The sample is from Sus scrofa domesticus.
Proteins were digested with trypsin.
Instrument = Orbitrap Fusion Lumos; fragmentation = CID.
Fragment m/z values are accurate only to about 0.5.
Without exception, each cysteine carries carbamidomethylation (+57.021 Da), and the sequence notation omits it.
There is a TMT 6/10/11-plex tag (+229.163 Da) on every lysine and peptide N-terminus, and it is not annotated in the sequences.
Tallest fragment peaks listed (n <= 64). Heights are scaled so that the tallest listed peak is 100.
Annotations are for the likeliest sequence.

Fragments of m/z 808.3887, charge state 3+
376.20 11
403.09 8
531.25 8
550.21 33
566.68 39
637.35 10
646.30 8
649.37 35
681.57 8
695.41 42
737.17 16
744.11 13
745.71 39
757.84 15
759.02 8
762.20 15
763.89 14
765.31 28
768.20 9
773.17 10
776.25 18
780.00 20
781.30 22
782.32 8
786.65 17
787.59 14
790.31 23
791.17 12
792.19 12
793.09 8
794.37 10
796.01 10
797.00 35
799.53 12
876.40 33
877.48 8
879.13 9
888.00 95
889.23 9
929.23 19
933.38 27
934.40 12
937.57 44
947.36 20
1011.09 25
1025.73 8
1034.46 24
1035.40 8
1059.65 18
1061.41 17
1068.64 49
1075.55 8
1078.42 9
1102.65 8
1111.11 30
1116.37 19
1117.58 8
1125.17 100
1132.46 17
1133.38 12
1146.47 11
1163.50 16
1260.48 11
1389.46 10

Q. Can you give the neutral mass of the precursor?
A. 2422.144 Da = 3 × (m/z − 1.00728).

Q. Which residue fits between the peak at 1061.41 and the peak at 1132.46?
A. The difference is 71.05, which corresponds to alanine (A), residue mass 71.04.

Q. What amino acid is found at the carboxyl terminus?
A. The residue is arginine (R).

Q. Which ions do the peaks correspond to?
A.
y3	403.09
b7 2+	531.25
y4	550.21
b8 2+	566.68
y5	649.37
b10 2+	695.41
b11 2+	745.71
b12-H2O 2+ or y14-H2O 2+	765.31
y7 or b5	876.40
b14 2+	888.00
y8	933.38
y8 M+1	934.40
b15 2+	937.57
b6	947.36
b16 2+	1011.09
y9	1034.46
y9 M+1	1035.40
b17-H2O 2+	1059.65
b7	1061.41
b17 2+	1068.64
b18 2+	1125.17
b8	1132.46
b8 M+1	1133.38
y10-NH3	1146.47
y10	1163.50
b9	1260.48
b10	1389.46

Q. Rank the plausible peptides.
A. WEEAMANAQETGNLVM(ox)DIR
Certainty: 0.99

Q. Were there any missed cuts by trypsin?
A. Count: 0.

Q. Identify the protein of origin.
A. LIM domain 7 (LMO7, A0A8D1NKD2), residues 1052 to 1070; number of other genes with the same peptide: 17.

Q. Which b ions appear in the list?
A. b6, b7, b8, b9, b10, b11, b14, b15, b16, b17 and b18.

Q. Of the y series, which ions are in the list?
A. y3, y4, y5, y8, y9 and y10.